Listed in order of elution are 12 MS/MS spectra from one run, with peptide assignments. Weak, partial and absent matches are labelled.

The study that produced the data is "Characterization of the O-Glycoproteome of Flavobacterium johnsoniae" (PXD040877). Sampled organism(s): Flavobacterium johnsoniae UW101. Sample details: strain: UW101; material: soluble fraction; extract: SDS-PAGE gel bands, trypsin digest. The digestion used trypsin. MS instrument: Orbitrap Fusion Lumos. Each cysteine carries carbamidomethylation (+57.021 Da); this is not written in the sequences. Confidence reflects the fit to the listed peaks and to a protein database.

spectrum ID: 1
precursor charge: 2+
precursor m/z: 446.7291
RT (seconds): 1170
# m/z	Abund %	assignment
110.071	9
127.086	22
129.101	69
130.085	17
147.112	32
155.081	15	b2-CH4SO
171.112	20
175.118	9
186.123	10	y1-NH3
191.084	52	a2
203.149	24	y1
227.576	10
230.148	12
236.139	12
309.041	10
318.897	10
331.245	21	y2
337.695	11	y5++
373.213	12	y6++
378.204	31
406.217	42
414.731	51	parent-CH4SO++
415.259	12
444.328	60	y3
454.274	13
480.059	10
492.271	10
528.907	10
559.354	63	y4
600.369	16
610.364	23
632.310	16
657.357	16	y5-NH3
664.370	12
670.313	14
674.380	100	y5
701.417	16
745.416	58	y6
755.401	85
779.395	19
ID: M(ox)ADDLKR(me2) (80%); else M(ox)ADDLK(me2)R (5%)
The fragments leave the site open.

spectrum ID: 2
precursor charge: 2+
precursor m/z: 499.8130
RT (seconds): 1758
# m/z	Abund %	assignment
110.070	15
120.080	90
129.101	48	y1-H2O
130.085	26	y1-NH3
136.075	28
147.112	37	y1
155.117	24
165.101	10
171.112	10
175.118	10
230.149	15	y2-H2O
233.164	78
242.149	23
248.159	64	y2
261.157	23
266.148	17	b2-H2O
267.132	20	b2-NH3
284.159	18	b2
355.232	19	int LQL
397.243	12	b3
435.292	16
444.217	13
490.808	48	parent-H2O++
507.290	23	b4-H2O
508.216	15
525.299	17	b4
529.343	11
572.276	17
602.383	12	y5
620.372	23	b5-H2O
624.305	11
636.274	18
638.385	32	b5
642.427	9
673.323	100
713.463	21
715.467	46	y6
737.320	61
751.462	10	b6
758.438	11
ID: (+26)-EKLQLITK (85%); else something unlisted (15%)

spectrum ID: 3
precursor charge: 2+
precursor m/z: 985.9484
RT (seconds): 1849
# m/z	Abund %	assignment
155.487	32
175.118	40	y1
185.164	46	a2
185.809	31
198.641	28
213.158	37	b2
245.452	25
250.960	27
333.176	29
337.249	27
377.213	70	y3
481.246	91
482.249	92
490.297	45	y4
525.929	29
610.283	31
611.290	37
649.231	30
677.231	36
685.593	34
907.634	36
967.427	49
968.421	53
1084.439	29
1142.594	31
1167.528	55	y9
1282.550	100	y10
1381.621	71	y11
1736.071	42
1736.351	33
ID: VLETM(ox)VDTNDEW(diox)ITTR (35%); else something unlisted (65%)

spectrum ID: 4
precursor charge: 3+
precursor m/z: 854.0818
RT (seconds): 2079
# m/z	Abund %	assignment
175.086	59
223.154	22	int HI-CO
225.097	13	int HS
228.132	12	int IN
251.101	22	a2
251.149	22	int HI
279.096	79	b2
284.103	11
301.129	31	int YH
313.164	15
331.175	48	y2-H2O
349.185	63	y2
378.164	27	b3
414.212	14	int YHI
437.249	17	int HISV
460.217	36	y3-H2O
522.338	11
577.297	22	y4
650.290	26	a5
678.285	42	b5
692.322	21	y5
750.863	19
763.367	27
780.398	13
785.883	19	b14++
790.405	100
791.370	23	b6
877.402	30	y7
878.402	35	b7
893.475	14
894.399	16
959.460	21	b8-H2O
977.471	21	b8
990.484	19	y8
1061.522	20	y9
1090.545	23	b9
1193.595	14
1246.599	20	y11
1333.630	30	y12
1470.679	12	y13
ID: YDVYHISVLHSGQAINADVEW(ox)K (75%); else something unlisted (25%)

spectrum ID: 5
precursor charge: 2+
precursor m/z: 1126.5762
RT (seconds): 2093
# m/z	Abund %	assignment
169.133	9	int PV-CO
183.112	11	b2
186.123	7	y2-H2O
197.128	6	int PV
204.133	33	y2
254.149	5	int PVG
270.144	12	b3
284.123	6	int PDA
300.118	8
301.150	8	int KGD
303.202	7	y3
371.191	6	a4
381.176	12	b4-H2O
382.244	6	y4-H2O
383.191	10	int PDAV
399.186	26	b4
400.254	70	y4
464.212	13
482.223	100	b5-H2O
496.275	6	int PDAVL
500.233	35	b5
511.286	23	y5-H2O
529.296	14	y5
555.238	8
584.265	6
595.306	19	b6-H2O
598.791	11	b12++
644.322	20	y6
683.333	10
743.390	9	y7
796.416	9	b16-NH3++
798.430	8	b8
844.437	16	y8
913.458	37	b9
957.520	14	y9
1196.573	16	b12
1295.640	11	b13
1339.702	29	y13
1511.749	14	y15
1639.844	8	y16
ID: (+26)-VGSETIKGDPDAVLTVDEPVGK (90%)

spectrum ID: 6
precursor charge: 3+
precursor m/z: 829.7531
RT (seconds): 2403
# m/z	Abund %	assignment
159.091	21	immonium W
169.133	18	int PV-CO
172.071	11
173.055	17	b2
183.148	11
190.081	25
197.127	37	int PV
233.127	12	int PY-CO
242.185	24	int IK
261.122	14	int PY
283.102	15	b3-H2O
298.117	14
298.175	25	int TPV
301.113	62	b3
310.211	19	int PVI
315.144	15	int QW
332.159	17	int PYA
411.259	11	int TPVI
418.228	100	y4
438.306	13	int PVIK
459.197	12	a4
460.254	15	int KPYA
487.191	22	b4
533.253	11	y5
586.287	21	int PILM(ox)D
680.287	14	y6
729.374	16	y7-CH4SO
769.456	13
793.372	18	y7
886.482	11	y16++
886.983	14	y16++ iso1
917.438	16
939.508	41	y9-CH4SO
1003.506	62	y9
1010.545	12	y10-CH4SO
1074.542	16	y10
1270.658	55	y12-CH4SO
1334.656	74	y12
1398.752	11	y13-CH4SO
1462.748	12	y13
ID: N(deam)GQWQTPVIKPYAPILM(ox)DPSSK (90%); else NGQ(deam)WQTPVIKPYAPILM(ox)DPSSK (5%)
The fragments leave the site open.

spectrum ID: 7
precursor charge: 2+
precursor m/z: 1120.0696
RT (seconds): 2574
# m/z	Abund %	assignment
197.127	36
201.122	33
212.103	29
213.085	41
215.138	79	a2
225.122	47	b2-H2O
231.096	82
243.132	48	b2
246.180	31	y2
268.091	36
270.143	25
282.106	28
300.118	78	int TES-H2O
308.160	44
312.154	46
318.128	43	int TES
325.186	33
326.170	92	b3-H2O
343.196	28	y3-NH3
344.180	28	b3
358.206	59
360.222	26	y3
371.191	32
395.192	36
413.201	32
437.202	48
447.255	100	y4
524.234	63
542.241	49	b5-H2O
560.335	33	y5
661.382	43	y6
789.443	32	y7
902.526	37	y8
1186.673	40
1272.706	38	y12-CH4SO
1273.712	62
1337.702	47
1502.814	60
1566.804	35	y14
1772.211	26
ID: ELTESITQ(deam)SSLM(ox)IQTLSNVK (75%); else ELTESITQSSLM(ox)IQTLSNVK with an M+1 precursor (15%)
A deamidated peptide is hard to tell from a heavier isotope of the unmodified one.

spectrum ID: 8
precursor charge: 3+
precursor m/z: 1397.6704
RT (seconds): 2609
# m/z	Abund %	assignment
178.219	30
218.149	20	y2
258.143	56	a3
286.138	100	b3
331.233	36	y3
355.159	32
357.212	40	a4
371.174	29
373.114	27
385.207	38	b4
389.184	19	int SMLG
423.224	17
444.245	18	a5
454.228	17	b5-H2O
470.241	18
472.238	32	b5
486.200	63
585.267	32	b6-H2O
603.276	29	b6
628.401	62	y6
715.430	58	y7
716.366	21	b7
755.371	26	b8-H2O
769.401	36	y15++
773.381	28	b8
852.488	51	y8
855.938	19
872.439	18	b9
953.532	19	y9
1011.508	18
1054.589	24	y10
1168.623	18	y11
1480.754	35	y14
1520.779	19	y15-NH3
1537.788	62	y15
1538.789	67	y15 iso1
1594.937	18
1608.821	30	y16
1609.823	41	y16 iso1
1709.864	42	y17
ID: N(deam)GLVSMLGVTNGNLNQSNEEVFYTAGPNTNTTHSPSILAK (85%); else something unlisted (15%)

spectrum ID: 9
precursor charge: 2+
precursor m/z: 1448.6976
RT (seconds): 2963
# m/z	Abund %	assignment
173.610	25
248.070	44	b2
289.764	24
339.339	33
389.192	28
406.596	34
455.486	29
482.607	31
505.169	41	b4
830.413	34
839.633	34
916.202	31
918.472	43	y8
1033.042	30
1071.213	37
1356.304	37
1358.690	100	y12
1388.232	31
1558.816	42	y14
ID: SCQEIGFDSTLVSLPETITEDELLAK with an M+1 precursor (55%); else SCQ(deam)EIGFDSTLVSLPETITEDELLAK (5%); else something unlisted (40%)
A deamidated peptide is hard to tell from a heavier isotope of the unmodified one.

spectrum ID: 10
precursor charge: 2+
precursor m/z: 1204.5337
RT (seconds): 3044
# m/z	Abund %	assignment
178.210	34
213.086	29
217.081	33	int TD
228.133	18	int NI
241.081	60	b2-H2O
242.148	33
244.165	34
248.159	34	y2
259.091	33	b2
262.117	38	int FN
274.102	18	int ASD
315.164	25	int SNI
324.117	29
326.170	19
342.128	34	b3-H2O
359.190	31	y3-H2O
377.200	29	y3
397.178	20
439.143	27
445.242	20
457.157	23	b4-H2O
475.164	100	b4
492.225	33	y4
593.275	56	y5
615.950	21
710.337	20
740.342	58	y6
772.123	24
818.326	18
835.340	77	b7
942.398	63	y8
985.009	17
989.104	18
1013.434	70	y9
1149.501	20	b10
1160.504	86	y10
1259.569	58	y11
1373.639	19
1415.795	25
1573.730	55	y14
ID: (ac)-DTTDFNVSNIVFASDFTDETK (85%); else something unlisted (15%)

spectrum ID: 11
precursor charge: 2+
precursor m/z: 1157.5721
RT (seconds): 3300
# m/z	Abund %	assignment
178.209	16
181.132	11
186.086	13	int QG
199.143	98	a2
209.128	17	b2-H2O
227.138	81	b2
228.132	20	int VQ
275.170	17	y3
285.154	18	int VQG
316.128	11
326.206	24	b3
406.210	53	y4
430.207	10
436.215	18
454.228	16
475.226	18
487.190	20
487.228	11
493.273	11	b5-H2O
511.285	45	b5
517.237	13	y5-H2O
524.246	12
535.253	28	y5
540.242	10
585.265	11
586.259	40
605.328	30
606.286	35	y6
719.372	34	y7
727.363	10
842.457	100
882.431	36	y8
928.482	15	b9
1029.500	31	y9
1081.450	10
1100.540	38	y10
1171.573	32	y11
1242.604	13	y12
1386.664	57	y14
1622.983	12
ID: (ac)-AIVQGFGNVGSAAAFYLAEMGAK (85%); else something unlisted (15%)

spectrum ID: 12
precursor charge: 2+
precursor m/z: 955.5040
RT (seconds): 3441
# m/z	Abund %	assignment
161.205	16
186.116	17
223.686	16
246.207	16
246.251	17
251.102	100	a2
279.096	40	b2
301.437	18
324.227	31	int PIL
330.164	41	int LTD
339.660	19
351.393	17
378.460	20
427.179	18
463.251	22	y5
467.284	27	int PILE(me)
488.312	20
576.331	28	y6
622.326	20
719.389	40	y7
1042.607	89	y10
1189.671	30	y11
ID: DYLTDLFPILE(me)LGTSAK (40%); else something unlisted (60%)